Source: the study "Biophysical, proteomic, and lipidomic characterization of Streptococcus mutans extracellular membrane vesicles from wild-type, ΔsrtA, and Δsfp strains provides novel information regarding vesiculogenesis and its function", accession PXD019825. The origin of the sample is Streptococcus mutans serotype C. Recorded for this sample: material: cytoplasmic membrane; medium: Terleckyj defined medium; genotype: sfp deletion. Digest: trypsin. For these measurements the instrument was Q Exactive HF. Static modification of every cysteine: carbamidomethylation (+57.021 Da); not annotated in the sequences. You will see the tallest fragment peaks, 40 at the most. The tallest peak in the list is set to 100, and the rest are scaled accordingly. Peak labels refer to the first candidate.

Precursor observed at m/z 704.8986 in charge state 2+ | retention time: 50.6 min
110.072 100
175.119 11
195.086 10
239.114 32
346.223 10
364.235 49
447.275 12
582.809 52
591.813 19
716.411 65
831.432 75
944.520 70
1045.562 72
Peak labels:
- imm(H), 110.072
- y1, 175.119
- internal-HT, 239.114
- b3-H2O, 346.223
- b3, 364.235
- b4-H2O, 447.275
- y12-H2O²⁺, 582.809
- y12²⁺, 591.813
- y8, 716.411
- y9, 831.432
- y10, 944.520
- y11, 1045.562
First choice: LLHTLN[Deamidated]GSGLAVGR
How sure: probable
Close rivals: n/a
Modified residues: deamidation on N6 | Precursor error: -0.5 ppm | Source protein: Serine--tRNA ligase (serS, Q8DSB7) | Position in protein: 377-390 | Protein's organism: Streptococcus mutans | Residues the ladder does not order: G7-G13